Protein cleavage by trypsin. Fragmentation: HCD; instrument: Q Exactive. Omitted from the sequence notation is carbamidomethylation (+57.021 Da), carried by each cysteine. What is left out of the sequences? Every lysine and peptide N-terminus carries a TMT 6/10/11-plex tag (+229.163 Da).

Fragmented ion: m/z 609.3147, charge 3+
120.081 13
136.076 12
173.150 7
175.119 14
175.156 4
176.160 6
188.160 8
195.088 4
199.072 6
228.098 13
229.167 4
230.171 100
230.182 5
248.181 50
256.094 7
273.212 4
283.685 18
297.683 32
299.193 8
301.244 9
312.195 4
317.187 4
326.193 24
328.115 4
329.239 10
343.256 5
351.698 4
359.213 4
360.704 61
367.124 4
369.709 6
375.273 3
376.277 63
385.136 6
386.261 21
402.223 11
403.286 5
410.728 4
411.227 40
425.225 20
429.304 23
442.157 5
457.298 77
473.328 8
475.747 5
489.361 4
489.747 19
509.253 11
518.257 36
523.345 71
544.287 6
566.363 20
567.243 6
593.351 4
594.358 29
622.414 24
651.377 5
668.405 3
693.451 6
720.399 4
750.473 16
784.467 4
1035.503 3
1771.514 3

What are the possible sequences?
1) VGAHGS(+79.97)EEGAVFK (very strong)

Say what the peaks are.
120.081 → Imm-F
195.088 → HG internal
230.171 → intact tag
297.683 → b4 2+
301.244 → a1
317.187 → b5-H2O 2+
326.193 → b5 2+
329.239 → b1
360.704 → b6-H3PO4 2+
376.277 → y1
386.261 → b2
425.225 → b7-H3PO4 2+
429.304 → a3
457.298 → b3
489.747 → b8-H3PO4 2+
518.257 → b9-H3PO4 2+
523.345 → y2
566.363 → a4
567.243 → b9 2+
594.358 → b4
622.414 → y3
651.377 → b5
693.451 → y4
720.399 → b6-H3PO4
750.473 → y5
1035.503 → b9-H3PO4

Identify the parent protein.
Cytoskeleton-associated protein 4 (Ckap4, Q8BMK4), residues 362 to 374.

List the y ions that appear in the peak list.
y1, y2, y3, y4 and y5.

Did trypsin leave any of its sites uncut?
The peptide contains none.